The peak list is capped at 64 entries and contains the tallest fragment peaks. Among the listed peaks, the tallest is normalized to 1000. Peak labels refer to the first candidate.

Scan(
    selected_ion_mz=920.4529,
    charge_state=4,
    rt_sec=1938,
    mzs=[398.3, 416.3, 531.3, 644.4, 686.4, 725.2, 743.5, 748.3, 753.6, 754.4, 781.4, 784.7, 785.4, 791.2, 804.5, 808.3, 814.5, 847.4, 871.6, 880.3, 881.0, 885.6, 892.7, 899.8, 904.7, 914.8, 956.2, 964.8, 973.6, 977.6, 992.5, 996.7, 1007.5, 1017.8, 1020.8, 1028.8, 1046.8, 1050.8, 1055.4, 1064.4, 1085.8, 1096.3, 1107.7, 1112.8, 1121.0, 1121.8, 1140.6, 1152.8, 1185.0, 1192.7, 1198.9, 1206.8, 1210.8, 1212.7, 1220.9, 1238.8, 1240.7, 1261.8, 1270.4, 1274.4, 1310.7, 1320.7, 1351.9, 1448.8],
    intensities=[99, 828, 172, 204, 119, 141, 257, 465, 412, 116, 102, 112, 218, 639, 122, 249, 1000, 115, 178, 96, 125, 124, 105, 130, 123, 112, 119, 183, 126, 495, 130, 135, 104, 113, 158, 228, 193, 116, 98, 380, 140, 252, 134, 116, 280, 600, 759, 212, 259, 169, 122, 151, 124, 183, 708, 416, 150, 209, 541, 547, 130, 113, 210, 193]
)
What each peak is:
- 398.3: y4-H2O
- 416.3: y4
- 531.3: y5
- 644.4: y6
- 725.2: b13^2
- 743.5: y7
- 814.5: y8
- 871.6: b8
- 964.8: b18^2
- 977.6: y9
- 1028.8: b19^2
- 1064.4: b20^2
- 1107.7: b10
- 1121.0: b21^2 or b31^3
- 1140.6: y10
- 1220.9: b23^2
- 1270.4: b24^2
- 1310.7: y12
- 1320.7: b12
- 1351.9: b25^2
- 1448.8: b13
Interpretation: AKELWGADHVNVQPHSGTQANQAVYYAVLDPGDK
Certainty: 99%
PTMs: none; Molecular formula: C163H244N46O52; Precursor error: -1.0 ppm; Matched intensity: 46%; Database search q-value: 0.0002; Measured neutral mass: 3677.782 Da; Residues whose order the peaks leave open: A1-D8, H9-V10, N11-V12, P14-T18, N21-Q22, P31-K34

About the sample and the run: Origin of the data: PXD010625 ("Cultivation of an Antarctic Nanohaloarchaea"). Protein cleavage by trypsin. These spectra were measured on Orbitrap Fusion Lumos. Fragment masses are of low resolution, good to about 0.5 m/z.